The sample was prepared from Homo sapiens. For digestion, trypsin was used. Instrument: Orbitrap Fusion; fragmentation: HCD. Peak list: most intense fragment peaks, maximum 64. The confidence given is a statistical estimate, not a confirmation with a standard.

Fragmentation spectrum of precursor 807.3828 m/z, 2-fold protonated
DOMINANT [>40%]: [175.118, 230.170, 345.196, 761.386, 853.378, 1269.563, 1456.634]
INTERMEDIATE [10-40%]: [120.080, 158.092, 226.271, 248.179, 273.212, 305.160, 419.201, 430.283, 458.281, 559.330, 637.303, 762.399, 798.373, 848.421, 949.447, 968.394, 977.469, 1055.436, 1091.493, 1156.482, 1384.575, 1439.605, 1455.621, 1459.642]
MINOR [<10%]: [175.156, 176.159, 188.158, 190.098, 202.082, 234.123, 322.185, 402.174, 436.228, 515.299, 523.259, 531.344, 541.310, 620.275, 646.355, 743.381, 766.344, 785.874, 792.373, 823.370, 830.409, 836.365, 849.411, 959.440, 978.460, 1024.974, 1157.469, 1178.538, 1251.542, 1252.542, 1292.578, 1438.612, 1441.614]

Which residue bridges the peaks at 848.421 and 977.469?
gap=129.048; residue=glutamate (E); residue mass=129.043

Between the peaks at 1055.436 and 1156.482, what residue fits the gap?
Observed difference: 101.046. Matching residue: threonine (T). Residue mass: 101.048.

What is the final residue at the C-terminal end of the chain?
R, that is, arginine.

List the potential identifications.
[+229.1629]-DITSDSENSNFR - 99%

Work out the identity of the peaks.
| m/z | ion |
|---|---|
| 345.196 | b1 |
| 853.378 | y7 |
| 761.386 | b5 |
| 175.118 | y1 |
| 230.170 | cleaved tag |
| 1269.563 | y11 |
| 1156.482 | y10 |
| 458.281 | b2 |
| 637.303 | y5 |
| 559.330 | b3 |
| 977.469 | b7 |
| 848.421 | b6 |
| 430.283 | a2 |
| 120.080 | imm(F) |
| 1055.436 | y9 |
| 798.373 | parent-18^2 |
| 1091.493 | b8 |
| 158.092 | y1-17 |
| 968.394 | y8 |
| 419.201 | y3-17 |
| 305.160 | y2-17 |
| 322.185 | y2 |
| 646.355 | b4 |
| 620.275 | y5-17 |
| 959.440 | b7-18 |
| 202.082 | int NS |
| 1292.578 | b10 |
| 523.259 | y4 |
| 436.228 | y3 |
| 766.344 | y6 |
| 1252.542 | y11-17 |
| 1178.538 | b9 |
| 830.409 | b6-18 |
| 743.381 | b5-18 |
| 541.310 | b3-18 |
| 1251.542 | y11-18 |

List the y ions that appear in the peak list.
y1, y2, y3, y4, y5, y6, y7, y8, y9, y10 and y11.

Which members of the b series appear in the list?
b1, b2, b3, b4, b5, b6, b7, b8, b9 and b10.

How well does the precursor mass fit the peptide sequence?
Calculation gives m/z 807.3839, hence an error of -1.3 ppm.